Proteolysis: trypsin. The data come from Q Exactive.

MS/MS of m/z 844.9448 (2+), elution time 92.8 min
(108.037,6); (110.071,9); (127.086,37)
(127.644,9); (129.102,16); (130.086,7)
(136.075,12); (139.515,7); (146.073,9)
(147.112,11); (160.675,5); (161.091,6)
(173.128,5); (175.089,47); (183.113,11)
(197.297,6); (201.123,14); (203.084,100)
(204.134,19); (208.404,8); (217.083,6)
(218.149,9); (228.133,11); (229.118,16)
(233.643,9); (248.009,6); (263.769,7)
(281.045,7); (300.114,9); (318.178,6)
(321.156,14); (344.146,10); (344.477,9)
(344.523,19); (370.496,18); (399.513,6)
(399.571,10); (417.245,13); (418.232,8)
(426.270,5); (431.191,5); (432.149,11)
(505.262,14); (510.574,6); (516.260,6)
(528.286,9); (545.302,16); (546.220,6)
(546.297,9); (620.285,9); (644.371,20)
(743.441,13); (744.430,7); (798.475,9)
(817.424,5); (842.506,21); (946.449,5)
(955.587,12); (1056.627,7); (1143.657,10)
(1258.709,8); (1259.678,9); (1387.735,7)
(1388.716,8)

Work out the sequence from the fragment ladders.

The neutral mass calculated from the precursor m/z 844.9448 and charge 2+ is 1687.875 Da.

Start at 19.018 (water plus a proton) and follow the y series from the C-terminus:
y1 147.112: +128.094 = K
y2 204.134: +57.022 = G
y3 318.178: +114.044 = N
y4 417.245: +99.067 = V
y5 545.302: +128.057 = Q
y6 644.371: +99.069 = V
y7 743.441: +99.070 = V
y8 842.506: +99.065 = V
y9 955.587: +113.081 = L/I
y10 1056.627: +101.040 = T
y11 1143.657: +87.030 = S
y13 1387.735: +244.078 = possibly D + E, or M(+15.99) + P
Delta (MH+ - last y): 301.15 = residues not identified by this step

We read the b series from the N-terminus, starting from a proton (1.007):
b2 203.084: +202.077 = possibly A + M, or C + V, or D + S, or T + T
b4 431.191: +228.107 = possibly D + L/I, or E + V, or M + P
b5 546.220: +115.029 = D
b(n) 946.449: +400.229 = residues not identified by this step

Joining the ladders at b 203.084 and y 1387.735: 99.07 = V
Joining the ladders at b 431.191 and y 1387.735: 129.04 = E

Result: [gap 202.077]VEDSTLVVVQVNGK, incomplete where a mass is shown. L is written for L/I.

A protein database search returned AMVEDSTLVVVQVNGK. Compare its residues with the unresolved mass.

202.077: AM, 202.078 by calculation
Its calculated mass is 1687.881 Da, and the precursor gives 1687.875.

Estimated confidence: firm, 99%
Annotation:
  147.112 y1
  204.134 y2
  318.178 y3
  417.245 y4
  545.302 y5
  644.371 y6
  743.441 y7
  842.506 y8
  955.587 y9
  1056.627 y10
  1143.657 y11
  1258.709 y12
  1387.735 y13
  203.084 b2
  431.191 b4
  546.220 b5
  946.449 b9
  129.102 y1-H2O
  130.086 y1-NH3
  175.089 a2
  201.123 int(VE-CO)
  228.133 int(VQ)
  229.118 int(VE)
  344.146 int(VED)
  426.270 int(VVVQ)